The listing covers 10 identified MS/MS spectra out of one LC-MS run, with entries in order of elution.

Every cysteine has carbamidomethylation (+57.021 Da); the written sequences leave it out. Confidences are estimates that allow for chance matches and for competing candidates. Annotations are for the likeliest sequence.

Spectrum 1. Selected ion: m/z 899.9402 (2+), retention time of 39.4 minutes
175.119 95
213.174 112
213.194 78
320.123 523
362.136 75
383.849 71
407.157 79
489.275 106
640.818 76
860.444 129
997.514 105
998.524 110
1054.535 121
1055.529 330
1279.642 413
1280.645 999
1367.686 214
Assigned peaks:
175.119  y1
320.123  b3
489.275  y5
860.444  y8
997.514  y9
998.524  y9 M+1
1054.535  y10
1279.642  y12
Peptide: FGDLSPQGHEEIAAATR (90%)
Elemental formula: C77H119N23O27
Monoisotopic mass: 1797.8646 Da
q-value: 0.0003
Order not shown by the fragments: F1-D3, L4-S5, P6-Q7, E10-I12, A13-T16

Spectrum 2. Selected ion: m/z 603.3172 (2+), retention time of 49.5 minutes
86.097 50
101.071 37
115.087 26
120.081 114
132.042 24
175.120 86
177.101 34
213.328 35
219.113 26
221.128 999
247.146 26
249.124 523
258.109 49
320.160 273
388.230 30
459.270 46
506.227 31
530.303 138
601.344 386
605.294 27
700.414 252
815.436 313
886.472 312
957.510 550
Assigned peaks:
120.081  immonium F
175.120  y1
219.113  int FA
221.128  a2
249.124  b2
258.109  int AAD
320.160  b3
388.230  y4
459.270  y5
506.227  b5
530.303  y6
601.344  y7
605.294  b6
700.414  y8
815.436  y9
886.472  y10
957.510  y11
Peptide: TFAADVAAAGGVR (99%)
Elemental formula: C52H84N16O17
Monoisotopic mass: 1204.6200 Da
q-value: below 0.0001
Order not shown by the fragments: T1-F2, G10-V12

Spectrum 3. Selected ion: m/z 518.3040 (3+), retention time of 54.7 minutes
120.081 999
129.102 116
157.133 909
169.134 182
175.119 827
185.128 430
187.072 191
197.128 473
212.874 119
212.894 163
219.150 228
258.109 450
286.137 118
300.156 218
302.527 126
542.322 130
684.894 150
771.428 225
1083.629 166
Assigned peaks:
120.081  immonium F
157.133  a2
169.134  int VP-CO
175.119  y1
185.128  b2
187.072  int AD
197.128  int VP
258.109  int ADA
286.137  int DAV
300.156  b3
542.322  y10++
684.894  y13++
771.428  y7-NH3
1083.629  y10
Peptide: IADAVPVVFGGRPVR (90%)
Elemental formula: C71H117N21O18
Monoisotopic mass: 1551.8885 Da
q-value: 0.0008
Order not shown by the fragments: I1-A2, A4-V5, P6-V14

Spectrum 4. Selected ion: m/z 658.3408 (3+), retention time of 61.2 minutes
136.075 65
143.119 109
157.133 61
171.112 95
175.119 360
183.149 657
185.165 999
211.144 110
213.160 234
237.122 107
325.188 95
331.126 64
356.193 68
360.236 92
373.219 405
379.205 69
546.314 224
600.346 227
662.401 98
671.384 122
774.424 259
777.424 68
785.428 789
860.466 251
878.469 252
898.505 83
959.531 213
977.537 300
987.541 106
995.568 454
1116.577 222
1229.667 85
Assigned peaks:
175.119  y1
185.165  a2
213.160  b2
331.126  int TND
360.236  y3
379.205  y6-NH3++
546.314  y4
774.424  y6
987.541  y8
1116.577  y9
1229.667  y10
Peptide: VITNDGGSIENVDIWGKR (90%)
Elemental formula: C85H137N25O29
Monoisotopic mass: 1972.0014 Da
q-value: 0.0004
Order not shown by the fragments: V1-I2, T3-S8, N11-V12, D13-I14, G16-K17
Likely interfering peptide: VAIAGHIDTVPINANLPTR, charge 3, m/z 658.04; its peaks: b2 171.112, y3 373.219, y5 600.346, b7 662.401, y6 671.384, b8 777.424, y7 785.428, b9 878.469, y8 898.505, b10 977.537, y9 995.568

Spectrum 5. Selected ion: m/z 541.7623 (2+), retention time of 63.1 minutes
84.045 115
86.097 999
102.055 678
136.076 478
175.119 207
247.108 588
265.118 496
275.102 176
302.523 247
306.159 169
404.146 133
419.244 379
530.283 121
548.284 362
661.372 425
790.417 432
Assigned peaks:
84.045  immonium E-H2O
86.097  immonium L/I
102.055  a1
136.076  immonium Y
175.119  y1
265.118  a2
275.102  b2-H2O
306.159  y2
404.146  b3-H2O
419.244  y3
530.283  y4-H2O
548.284  y4
661.372  y5
790.417  y6
Peptide: EYELELMR (99%)
Elemental formula: C47H75N11O16S
Monoisotopic mass: 1081.5114 Da
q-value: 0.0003
Order not shown by the fragments: E1-Y2

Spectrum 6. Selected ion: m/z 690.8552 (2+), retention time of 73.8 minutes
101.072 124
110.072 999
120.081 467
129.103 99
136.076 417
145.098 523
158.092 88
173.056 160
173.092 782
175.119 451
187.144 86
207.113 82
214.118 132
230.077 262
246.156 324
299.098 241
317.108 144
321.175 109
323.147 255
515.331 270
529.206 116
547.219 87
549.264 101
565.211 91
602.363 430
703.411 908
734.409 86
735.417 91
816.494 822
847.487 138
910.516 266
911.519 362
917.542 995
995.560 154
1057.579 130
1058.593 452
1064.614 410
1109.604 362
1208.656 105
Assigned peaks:
120.081  immonium F
158.092  y1-NH3
173.056  b2
175.119  y1
230.077  b3
246.156  y2
299.098  b4-H2O
317.108  b4
515.331  y5
547.219  b6-H2O
602.363  y6
703.411  y7
816.494  y8
917.542  y9
1064.614  y10
1208.656  y12
Peptide: DGGSFTLTSGVLAR (90%)
Elemental formula: C59H97N17O21
Monoisotopic mass: 1379.7045 Da
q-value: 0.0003
Order not shown by the fragments: D1-G2, G10-L12

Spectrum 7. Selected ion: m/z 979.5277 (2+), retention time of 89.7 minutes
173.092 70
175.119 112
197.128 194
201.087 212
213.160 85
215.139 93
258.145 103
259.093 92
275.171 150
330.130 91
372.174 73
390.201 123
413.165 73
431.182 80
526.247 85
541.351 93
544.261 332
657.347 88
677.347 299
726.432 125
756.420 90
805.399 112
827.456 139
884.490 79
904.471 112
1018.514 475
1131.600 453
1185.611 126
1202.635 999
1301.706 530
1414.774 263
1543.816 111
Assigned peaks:
173.092  int TA
197.128  b2-H2O
201.087  int AE
213.160  int LV
215.139  b2
258.145  y2-NH3
259.093  int EE
275.171  y2
330.130  int AEE
372.174  int EEL
390.201  y3
526.247  b5-H2O
544.261  b5
657.347  b6
677.347  y6
756.420  b7
805.399  y7
827.456  b8
904.471  y8
1018.514  y9
1131.600  y10
1185.611  y11-NH3
1202.635  y11
1301.706  y12
1414.774  y13
1543.816  y14
Peptide: LTAEELVALNVQSTVDQK (99%)
Elemental formula: C84H144N22O31
Monoisotopic mass: 1957.0368 Da
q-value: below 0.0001
Order not shown by the fragments: L1-T2, A3-E4, S13-V15, Q17-K18

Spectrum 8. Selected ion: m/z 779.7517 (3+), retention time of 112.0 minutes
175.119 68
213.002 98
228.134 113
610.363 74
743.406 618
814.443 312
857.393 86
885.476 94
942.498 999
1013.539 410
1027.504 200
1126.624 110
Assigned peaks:
175.119  y1
228.134  b2
743.406  y7
814.443  y8
857.393  b8
885.476  y9
942.498  y10
1013.539  y11
1027.504  b10
1126.624  y12
Peptide: VQDEGSQLVALALAGAAPITAGER (90%)
Elemental formula: C100H169N29O35
Monoisotopic mass: 2336.2336 Da
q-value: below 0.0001
Order not shown by the fragments: V1-Q2, D3-L8, V9-A10, L11-A12, P18-E23

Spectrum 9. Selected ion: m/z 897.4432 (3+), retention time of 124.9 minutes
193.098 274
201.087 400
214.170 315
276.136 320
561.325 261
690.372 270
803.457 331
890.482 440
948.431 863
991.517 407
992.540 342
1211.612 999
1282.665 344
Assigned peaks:
201.087  int AE
276.136  int FAG
561.325  y5
690.372  y6
803.457  y7
890.482  y8
948.431  b9
991.517  y9
1211.612  y11
1282.665  y12
Peptide: ALGM(ox)TSEEILAEFAGYTSIEETLAK (90%)
Elemental formula: C118H188N26O43S
Monoisotopic mass: 2689.3044 Da
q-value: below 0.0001
Order not shown by the fragments: A1-I9, L10-F13, G15-Y16, E21-K25

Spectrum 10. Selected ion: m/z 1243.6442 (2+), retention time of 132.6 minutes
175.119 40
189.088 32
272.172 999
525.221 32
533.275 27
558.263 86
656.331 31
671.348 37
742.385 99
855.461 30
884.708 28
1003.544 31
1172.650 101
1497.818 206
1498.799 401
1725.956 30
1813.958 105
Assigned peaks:
175.119  y1
189.088  b2
272.172  y2
558.263  y5
656.331  b7-H2O
671.348  y6
742.385  y7
855.461  y8
1172.650  y11
1497.818  y14
Peptide: STVDGTLSDLPLDGLFIAIGNDPR (90%)
Elemental formula: C109H176N28O38
Monoisotopic mass: 2485.2700 Da
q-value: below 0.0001
Order not shown by the fragments: S1-T2, V3-L10, P11-D13, G14-F16, G20-D22

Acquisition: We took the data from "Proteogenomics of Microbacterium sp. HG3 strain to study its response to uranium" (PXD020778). This sample is of Microbacterium sp. origin. The protease here was trypsin. Source instrument: Q Exactive HF.